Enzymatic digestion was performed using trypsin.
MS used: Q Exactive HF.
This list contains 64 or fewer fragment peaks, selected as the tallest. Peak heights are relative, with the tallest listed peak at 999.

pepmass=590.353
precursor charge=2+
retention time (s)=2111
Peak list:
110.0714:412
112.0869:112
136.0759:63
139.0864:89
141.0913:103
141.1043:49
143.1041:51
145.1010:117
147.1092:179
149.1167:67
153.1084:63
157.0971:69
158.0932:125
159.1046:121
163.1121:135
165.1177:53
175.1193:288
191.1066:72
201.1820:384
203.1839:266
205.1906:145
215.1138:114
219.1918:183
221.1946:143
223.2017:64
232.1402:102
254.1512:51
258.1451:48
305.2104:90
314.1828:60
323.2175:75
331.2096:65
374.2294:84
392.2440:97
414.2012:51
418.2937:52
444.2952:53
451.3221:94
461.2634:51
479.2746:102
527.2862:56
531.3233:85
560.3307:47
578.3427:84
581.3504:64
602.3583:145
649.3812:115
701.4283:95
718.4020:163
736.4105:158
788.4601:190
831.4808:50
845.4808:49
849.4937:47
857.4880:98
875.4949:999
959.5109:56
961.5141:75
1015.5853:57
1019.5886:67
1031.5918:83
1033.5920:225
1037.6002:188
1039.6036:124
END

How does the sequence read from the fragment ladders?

Precursor record: m/z 590.353 | charge 2+ | neutral mass 1178.691 Da.

Stepping through the y ions from the C-terminus, beginning from water plus a proton (19.018):
y1 175.1193: +156.1015 = R
y2 232.1402: +57.0209 = G
y3 331.2096: +99.0694 = V
y4 444.2952: +113.0856 = L/I
y5 531.3233: +87.0281 = S
y6 602.3583: +71.0350 = A
y7 701.4283: +99.0700 = V
y8 788.4601: +87.0318 = S
Step from the final y ion to the whole peptide (MH+): 391.24 = S with the terminal +304.21

b ions: N-terminus first, starting mass one proton (1.007):
b1 392.2440: +391.2367 = S with the terminal +304.21
b2 479.2746: +87.0306 = S
b3 578.3427: +99.0681 = V
b4 649.3812: +71.0385 = A
b5 736.4105: +87.0293 = S
b6 849.4937: +113.0832 = L/I
Gap between the last b ion and the whole peptide (MH+, less water): 312.19 = possibly R + R

[iTRAQ8plex]-SSVASLVGR is the matched peptide, and its calculated mass is 1178.693 Da. The steps do not tell L from I, so the letters chosen there are not shown by the ladders.

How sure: almost certain, 99%
Assignments:
- y1, 175.1193
- y2, 232.1402
- y3, 331.2096
- y4, 444.2952
- y5, 531.3233
- y6, 602.3583
- y7, 701.4283
- y8, 788.4601
- b1, 392.2440
- b2, 479.2746
- b3, 578.3427
- b4, 649.3812
- b5, 736.4105
- b6, 849.4937
- y1-NH3, 158.0932
- y2-NH3, 215.1138
- y3-NH3, 314.1828
- b2-H2O, 461.2634
- b3-H2O, 560.3307
- b5-H2O, 718.4020
- b6-H2O, 831.4808
- parent-H2O 2+, 581.3504
- internal-SVA, 258.1451
- R-NH3 immonium, 112.0869
- cleaved tag, 305.2104